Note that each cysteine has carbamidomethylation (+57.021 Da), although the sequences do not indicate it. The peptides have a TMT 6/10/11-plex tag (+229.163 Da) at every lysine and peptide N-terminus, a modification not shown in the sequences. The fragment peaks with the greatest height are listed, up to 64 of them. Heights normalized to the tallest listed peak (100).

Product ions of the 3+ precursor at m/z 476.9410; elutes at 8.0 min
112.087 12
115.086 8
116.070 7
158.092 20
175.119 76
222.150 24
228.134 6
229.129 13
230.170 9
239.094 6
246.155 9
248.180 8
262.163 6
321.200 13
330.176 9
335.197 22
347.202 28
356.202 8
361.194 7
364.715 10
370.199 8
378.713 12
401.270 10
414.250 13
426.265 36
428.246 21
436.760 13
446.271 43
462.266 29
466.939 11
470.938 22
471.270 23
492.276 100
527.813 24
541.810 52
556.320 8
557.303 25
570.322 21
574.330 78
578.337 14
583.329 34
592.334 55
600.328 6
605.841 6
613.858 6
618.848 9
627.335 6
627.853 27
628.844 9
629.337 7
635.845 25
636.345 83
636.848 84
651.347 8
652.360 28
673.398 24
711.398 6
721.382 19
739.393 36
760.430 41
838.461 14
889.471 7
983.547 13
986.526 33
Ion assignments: {"175.12": "y1", "246.16": "y2", "347.20": "y3", "446.27": "y4", "574.33": "y5", "673.40": "y6", "760.43": "y7", "889.47": "y8", "986.53": "y9", "222.15": "b2 2+", "335.20": "b4 2+", "378.71": "b5 2+", "428.25": "b6 2+", "983.55": "b7", "492.28": "b7 2+", "541.81": "b8 2+", "592.33": "b9 2+", "627.85": "b10 2+", "158.09": "y1-NH3", "229.13": "y2-NH3", "330.18": "y3-NH3", "556.32": "y5-H2O", "557.30": "y5-NH3", "426.27": "b2-NH3", "262.16": "b3-NH3 2+", "652.36": "b4-NH3", "739.39": "b5-NH3", "370.20": "b5-NH3 2+", "838.46": "b6-NH3", "583.33": "b9-H2O 2+", "618.85": "b10-H2O 2+", "470.94": "prec-H2O 3+", "471.27": "prec-NH3 3+", "228.13": "internal VQ", "112.09": "immonium R-NH3", "230.17": "intact tag"}
Peptide call: GRPESVQVTAR, 0.99
Chemical formula: C57[13C]4H106N19[15N]O19 | Monoisotopic mass: 1427.8048 Da | Bonds covered: 9 of 10 | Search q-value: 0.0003 | Species: Chaetomium thermophilum | Residues whose order the peaks leave open: G1-R2

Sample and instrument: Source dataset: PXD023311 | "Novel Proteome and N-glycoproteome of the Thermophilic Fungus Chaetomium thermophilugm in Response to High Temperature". Material from Thermochaetoides thermophila was analysed. Recorded for this sample: strain: CGMCC 3.17990; material: mycelium; medium: CCM medium; time: 3 days growth; temperature: 30, 50 and 55 °C mixed in one TMT set; fraction: 7. Proteins were digested with trypsin. Fragmentation was carried out by HCD, with Q Exactive Plus as the instrument.